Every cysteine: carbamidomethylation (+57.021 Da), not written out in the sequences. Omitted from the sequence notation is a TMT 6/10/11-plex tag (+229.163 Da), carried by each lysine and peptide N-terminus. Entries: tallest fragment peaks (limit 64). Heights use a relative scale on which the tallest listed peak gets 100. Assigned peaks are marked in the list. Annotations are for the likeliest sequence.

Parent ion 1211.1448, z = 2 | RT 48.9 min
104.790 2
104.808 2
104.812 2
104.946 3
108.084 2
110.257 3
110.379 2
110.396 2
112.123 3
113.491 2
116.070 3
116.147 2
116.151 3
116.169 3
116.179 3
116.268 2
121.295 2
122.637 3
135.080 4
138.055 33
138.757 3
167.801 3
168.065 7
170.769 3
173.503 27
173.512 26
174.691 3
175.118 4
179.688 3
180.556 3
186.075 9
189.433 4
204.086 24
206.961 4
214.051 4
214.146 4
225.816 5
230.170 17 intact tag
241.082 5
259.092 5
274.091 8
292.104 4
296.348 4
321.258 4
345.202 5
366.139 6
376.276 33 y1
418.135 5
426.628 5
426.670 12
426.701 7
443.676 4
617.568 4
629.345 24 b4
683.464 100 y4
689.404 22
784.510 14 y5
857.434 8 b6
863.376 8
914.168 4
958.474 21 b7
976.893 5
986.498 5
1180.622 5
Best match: GNIDNNTPYANSFTPPIK
Posterior probability: 0.75
Other contenders: none of these (0.25)
Neutral mass: 2420.275 Da

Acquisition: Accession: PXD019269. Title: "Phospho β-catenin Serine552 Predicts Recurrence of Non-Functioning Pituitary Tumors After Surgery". Species: Homo sapiens. Experimental condition: material: pituitary tumour tissue; clinical group: non-functioning pituitary tumour; extract: TiO2 phosphopeptide enrichment; tmt channels: non-invasive/non-recurrent (126), invasive (127, 129), recurrent (130); fraction: bRPLC fraction 10. Digestion was done with trypsin. MS/MS on LTQ Orbitrap, fragmentation by HCD.